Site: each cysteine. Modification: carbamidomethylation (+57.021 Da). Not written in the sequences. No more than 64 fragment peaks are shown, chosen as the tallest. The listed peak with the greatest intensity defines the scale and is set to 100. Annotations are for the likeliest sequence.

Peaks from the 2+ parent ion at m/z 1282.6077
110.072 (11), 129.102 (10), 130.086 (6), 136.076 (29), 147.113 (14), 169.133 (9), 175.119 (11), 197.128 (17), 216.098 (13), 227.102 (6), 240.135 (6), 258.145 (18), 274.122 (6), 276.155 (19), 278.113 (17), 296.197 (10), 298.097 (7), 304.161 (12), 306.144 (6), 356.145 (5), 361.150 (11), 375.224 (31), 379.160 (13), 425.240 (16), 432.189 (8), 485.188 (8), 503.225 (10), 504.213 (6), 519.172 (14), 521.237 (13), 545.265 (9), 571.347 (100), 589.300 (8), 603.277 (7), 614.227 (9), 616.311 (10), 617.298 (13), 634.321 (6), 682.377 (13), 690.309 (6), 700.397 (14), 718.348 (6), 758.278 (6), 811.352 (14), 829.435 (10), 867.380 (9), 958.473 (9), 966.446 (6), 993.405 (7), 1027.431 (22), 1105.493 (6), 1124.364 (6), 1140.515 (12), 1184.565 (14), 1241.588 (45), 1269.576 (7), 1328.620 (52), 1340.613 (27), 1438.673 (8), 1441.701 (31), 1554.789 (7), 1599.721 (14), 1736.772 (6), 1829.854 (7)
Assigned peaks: {"147.113": "y1", "276.155": "y2", "375.224": "y3", "571.347": "y5", "700.397": "y6", "829.435": "y7", "958.473": "y8", "1184.565": "y10", "1241.588": "y11", "1328.620": "y12", "1441.701": "y13", "1554.789": "y14", "1829.854": "y16", "306.144": "b3", "521.237": "b5", "634.321": "b6", "129.102": "y1-18", "130.086": "y1-17", "258.145": "y2-18", "682.377": "y6-18", "503.225": "b5-18", "504.213": "b5-17", "616.311": "b6-18", "617.298": "b6-17", "718.348": "b7-17", "993.405": "b9-17", "1105.493": "b10-18", "169.133": "internal PV-28", "197.128": "internal PV", "216.098": "internal NT", "227.102": "internal PE", "274.122": "internal CL", "278.113": "internal YN", "296.197": "internal PVV", "356.145": "internal PEE", "361.150": "internal YNT-18", "379.160": "internal YNT", "425.240": "internal EPVV", "485.188": "internal PEEE", "614.227": "internal PEEEE", "136.076": "Y immonium"}
Possible identities:
1. AAYNTLTDCLLSGPEEEEPVVEK (confidence 0.99)
Molecular formula: C110H174N26O42S
Monoisotopic mass: 2563.2000 Da
Mass error: +0.3 ppm
Stretches of unproven order: A1-Y3, N4-T5, D8-C9, P14-E15, P19-V20

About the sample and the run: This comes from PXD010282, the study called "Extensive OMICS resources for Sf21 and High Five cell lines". The study's record names Spodoptera frugiperda and Trichoplusia ni. Recorded for this sample: strain: Sf21; material: cells; extract: tryptic peptides, high pH reversed-phase prefractionated; method: MaxQuant Andromeda peak list, HCD FTMS. Digest: trypsin. The peak lists were processed by MaxQuant, which moves fragments of known charge to their 1+ m/z.